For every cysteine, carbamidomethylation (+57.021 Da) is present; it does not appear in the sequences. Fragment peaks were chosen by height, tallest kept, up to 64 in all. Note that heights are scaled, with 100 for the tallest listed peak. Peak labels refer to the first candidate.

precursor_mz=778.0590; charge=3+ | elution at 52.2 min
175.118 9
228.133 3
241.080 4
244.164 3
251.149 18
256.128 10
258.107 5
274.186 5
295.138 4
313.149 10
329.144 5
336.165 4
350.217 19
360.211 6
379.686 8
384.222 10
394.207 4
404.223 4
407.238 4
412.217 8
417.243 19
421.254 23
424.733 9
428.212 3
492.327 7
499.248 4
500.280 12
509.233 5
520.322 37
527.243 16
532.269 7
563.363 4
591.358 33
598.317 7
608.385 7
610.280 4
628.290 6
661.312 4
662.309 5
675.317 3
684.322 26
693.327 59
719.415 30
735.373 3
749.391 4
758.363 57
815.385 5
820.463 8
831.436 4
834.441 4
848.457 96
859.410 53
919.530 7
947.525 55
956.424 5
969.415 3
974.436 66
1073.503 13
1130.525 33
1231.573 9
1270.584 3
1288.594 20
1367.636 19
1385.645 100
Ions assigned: y1 175.118 | y3 417.243 | y4 532.269 | y5 661.312 | y6 758.363 | y6++ 379.686 | y7 859.410 | y8 974.436 | y9 1073.503 | y10 1130.525 | y11 1231.573 | y12 1288.594 | y13 1385.645 | y13++ 693.327 | b2 251.149 | b3 350.217 | b4 421.254 | b5 520.322 | b6 591.358 | b7 719.415 | b7++ 360.211 | b8 848.457 | b8++ 424.733 | b9 947.525 | y8-H2O 956.424 | y12-H2O 1270.584 | y13-H2O 1367.636 | y13-H2O++ 684.322 | b8-NH3 831.436 | a5 492.327 | a6 563.363 | a8 820.463 | a9 919.530 | int(PGT) 256.128 | int(QE) 258.107 | int(PGTG) 313.149 | int(AQE) 329.144 | int(HVAV) 407.238 | int(PGTGV) 412.217 | int(VAQE) 428.212 | int(PGTGVD) 527.243
Peptide call: IHVAVAQEVPGTGVDTPEDLER, 0.99
PTMs: none
Formula: C100H162N28O36
Calculated mass: 2331.1707 Da
Precursor error: -6.6 ppm
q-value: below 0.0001
Neutral mass: 2331.155 Da
Residues whose order the peaks leave open: I1-H2, L20-E21

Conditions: Digest: trypsin. The spectra come from Orbitrap Fusion Lumos, and fragmentation was by HCD.